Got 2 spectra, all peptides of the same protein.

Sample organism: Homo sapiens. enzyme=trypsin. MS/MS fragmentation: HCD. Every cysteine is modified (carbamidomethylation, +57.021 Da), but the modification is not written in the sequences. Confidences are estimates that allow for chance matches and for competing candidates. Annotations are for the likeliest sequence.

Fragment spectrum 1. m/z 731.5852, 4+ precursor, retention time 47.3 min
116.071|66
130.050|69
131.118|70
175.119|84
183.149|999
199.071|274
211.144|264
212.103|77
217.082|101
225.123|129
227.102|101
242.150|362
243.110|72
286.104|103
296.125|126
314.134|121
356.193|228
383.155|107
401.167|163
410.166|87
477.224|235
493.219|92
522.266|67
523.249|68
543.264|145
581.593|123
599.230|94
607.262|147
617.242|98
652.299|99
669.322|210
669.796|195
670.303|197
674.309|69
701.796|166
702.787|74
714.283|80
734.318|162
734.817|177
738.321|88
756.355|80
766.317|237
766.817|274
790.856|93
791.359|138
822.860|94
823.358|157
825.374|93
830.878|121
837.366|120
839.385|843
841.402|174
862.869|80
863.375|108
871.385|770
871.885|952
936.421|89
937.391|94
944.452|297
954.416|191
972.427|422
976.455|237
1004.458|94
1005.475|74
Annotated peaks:
871.885: y14++ 13C
839.385: y14-CH4SO++
871.385: y14++
972.427: b9+
242.150: b2+
944.452: y16-CH4SO++
766.817: y12++ 13C
766.317: y12++
976.455: y16++
356.193: b3+
669.322: b6+
670.303: y11-CH4SO++ 13C
669.796: y11-CH4SO++
954.416: b9-H2O+
734.817: y12-CH4SO++ 13C
701.796: y11++
401.167: int. PSES
734.318: y12-CH4SO++
823.358: y13++ 13C
607.262: y5+
543.264: y5-CH4SO+
791.359: y13-CH4SO++ 13C
225.123: b2-NH3+
296.125: int. PSE-H2O
314.134: int. PSE
837.366: y7-CH4SO+
863.375: y14-NH3++ 13C
652.299: b6-NH3+
617.242: int. PSESSE
822.860: y13++
790.856: y13-CH4SO++
825.374: b8-H2O+
493.219: y4+
175.119: y1+
756.355: b7+
862.869: y14-NH3++
523.249: b5-NH3+
522.266: b5-H2O+
Best match: LQNPSESSEPIPLESREEYMNGM(ox)NR [90%]; else LQNPSESSEPIPLESREEYM(ox)NGMNR [5%]

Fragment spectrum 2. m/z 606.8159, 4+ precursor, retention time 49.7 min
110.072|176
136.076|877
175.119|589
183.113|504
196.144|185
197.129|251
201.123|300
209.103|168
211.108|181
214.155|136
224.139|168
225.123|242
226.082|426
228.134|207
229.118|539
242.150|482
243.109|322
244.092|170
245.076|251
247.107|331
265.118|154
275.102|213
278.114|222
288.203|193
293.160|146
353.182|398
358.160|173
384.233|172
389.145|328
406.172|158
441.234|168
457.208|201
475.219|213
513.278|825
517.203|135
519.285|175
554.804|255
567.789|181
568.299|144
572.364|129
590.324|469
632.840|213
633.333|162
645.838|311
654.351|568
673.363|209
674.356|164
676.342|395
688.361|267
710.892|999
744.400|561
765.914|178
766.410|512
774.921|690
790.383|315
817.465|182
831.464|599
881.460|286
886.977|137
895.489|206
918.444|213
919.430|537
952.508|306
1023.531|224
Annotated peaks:
710.892: y12++
136.076: imm. Y
774.921: y13++
831.464: y14++
175.119: y1+
654.351: y11++
229.118: b2+
766.410: y13-NH3++
242.150: int. QL
590.324: y10++
243.109: int. NQ
645.838: y11-NH3++
952.508: y16++
201.123: a2+
554.804: y9++
245.076: int. N(deam)E
278.114: int. YN
895.489: y15++
211.108: b2-H2O+
765.914: y13-H2O++
110.072: imm. H
519.285: y8++
358.160: b3+
209.103: int. AH
406.172: int. YNQ
886.977: y15-NH3++
214.155: int. QL-CO
572.364: y4+
Best match: LN(deam)EYNQLQLQAAHAQEQIRR [90%]

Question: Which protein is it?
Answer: Alpha-S1-casein (CSN1S1, P47710).

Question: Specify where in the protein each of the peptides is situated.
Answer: LQNPSESSEPIPLESREEYMNGMNR (27-51), LNEYNQLQLQAAHAQEQIRR (106-125).

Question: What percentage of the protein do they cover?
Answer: Coverage by residue: 45 of 185 (24%).